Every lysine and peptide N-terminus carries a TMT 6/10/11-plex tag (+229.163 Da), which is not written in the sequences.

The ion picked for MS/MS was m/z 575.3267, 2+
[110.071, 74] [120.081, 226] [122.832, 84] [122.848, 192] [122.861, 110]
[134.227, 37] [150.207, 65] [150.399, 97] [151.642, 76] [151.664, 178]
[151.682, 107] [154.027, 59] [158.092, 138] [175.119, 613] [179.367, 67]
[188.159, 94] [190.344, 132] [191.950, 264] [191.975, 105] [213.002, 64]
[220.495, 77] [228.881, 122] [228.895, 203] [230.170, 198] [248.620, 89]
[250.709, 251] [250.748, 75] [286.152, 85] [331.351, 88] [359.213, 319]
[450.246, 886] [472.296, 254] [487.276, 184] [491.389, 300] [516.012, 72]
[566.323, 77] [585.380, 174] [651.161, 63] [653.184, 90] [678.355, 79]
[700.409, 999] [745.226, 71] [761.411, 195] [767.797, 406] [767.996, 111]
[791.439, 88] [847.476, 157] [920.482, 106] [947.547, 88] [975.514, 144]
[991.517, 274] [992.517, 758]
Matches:
* EIIDFQR | confident, 98%
Mods: only the fixed ones | Formula: C49[13C]4H85N12[15N]O15 | Explained intensity: 44% | Backbone bonds with an ion: 6 of 6 | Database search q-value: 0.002 | Source protein: XRE family transcriptional regulator (BWR10_01065, A0A0E3CMU8) | Location: 13-19 | Order not fixed by the main ion series: none
Annotated peaks:
120.081,imm(F)
158.092,y1-NH3
175.119,y1
230.170,cleaved tag
286.152,y2-NH3
359.213,b1
450.246,y3
472.296,b2
566.323,parent-H2O++
585.380,b3
678.355,y5
700.409,b4
791.439,y6
847.476,b5

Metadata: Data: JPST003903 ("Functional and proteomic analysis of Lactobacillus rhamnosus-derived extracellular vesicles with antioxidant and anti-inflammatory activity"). The specimen is from Lacticaseibacillus rhamnosus. Conditions of this sample: strain: BS-Pro-8 (KCTC 15876BP); material: bacterial vesicles (extracellular vesicles and cell-derived vesicles, pooled); method: TMT 6-plex, nano-LC C18, Orbitrap Exploris 480; tmt channels: extracellular vesicles and cell-derived vesicles. Proteins were proteolysed with trypsin. Fragmentation by HCD.